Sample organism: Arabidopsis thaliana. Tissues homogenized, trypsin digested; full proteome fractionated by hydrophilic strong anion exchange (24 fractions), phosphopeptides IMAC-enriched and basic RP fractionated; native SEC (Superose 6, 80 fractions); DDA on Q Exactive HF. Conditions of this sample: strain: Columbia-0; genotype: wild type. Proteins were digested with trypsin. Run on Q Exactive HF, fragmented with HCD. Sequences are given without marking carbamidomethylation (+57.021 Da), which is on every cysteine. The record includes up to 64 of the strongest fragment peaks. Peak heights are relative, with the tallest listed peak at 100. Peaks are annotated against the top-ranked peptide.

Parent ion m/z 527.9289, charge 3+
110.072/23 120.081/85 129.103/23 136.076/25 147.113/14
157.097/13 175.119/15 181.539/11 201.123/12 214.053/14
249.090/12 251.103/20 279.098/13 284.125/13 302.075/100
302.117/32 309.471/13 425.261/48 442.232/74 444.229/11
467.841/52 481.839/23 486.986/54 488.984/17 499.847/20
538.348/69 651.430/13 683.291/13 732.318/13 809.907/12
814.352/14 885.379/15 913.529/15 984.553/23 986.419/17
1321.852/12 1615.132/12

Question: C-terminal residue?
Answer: Arginine, symbol R.

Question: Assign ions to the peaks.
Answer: y1 (175.12); y3 (425.26); y4 (538.35); y5 (651.43); y7 (913.53); y8 (984.55); b2 (249.09); imm. H (110.07); imm. F (120.08); imm. Y (136.08)

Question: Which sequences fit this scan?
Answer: TM(+15.99)DYAADFIIHLR
Certainty: confident

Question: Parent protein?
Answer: Mediator of RNA polymerase II transcription subunit 33A (MED33A, Q9LUG9), residues 1296 to 1308 (shared; other genes: 1).

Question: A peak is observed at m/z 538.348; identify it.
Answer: m/z 538.348 is y4: the last 4 residues (IHLR), charge 1+.

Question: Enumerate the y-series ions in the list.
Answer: y1, y3, y4, y5, y7 and y8.

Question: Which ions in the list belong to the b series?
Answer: b2.